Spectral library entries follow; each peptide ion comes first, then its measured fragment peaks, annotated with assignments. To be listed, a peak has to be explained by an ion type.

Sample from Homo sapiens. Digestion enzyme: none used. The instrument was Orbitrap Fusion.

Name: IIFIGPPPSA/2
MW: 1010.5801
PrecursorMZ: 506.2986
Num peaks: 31
86.096 100 immonium L/I
90.055 7 y1
120.081 33 immonium F
127.087 6 int(GP-CO)
155.081 12 int(GP)
185.093 4 int(PS)
195.112 5 int(PP)
199.180 44 a2
227.176 47 b2
233.165 11 int(IF-CO)
252.134 9 int(GPP)
261.159 5 int(IF)
274.140 8 y3
282.145 4 int(PPS)
318.181 7 int(FIG)
371.193 35 y4
374.244 35 b3
431.268 7 int(IFIG)
450.236 11 y5-H2O
468.246 23 y5
487.329 8 b4
497.293 12 prec-H2O++
525.268 40 y6
544.351 27 b5
638.353 11 y7
641.402 12 b6
738.454 11 b7
767.408 19 y8-H2O
785.419 29 y8
880.485 8 y9-H2O
922.539 20 b9
Confidence: 0.99

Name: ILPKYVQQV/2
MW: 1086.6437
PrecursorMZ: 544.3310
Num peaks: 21
84.045 5 immonium Q-NH3
84.081 2 immonium K-NH3
86.097 31 immonium L/I
101.072 4 immonium Q
136.077 11 immonium Y
199.183 20 a2
226.158 4 int(PK)
227.179 17 b2
228.137 4 y2-H2O
246.148 3 y2
356.197 1 y3-H2O
389.224 5 int(PKY)
488.293 4 int(PKYV)
616.354 6 int(PKYVQ)
714.465 3 b6
744.413 12 int(PKYVQQ)
842.523 11 b7
844.468 14 y7-NH3
861.494 100 y7
970.584 9 b8
1087.657 26 prec
Confidence: 0.95

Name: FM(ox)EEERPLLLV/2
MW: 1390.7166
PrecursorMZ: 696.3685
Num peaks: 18
118.086 1 y1
120.080 4 immonium F
231.113 1 b2-CH4SO
231.170 3 y2
295.111 1 b2
544.236 1 int(EEER)
664.366 2 prec-CH4SO++
838.341 1 b6
839.535 1 y7
968.578 2 y8
984.482 1 b8-CH4SO
1020.483 2 a8
1048.477 8 b8
1097.616 11 y9
1133.560 1 a9
1161.560 19 b9
1274.646 16 b10
1391.725 100 prec
Confidence: 0.99

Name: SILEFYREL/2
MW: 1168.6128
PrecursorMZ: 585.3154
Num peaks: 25
86.096 13 immonium L/I
120.081 4 immonium F
132.102 2 y1
136.076 9 immonium Y
173.129 37 a2
201.123 20 b2
243.134 11 y2-H2O
261.145 1 y2
390.203 2 int(LEF)
417.247 4 y3
425.241 2 b4-H2O
443.251 9 b4
519.767 3 b8++
576.313 2 prec-H2O++
580.310 18 y4
590.317 2 b5
596.284 3 int(EFYR)
709.366 2 y5-H2O
727.378 51 y5
838.408 7 y6-H2O
856.419 51 y6
909.483 8 b7
969.502 100 y7
1038.524 4 b8
1169.623 77 prec
Confidence: 0.99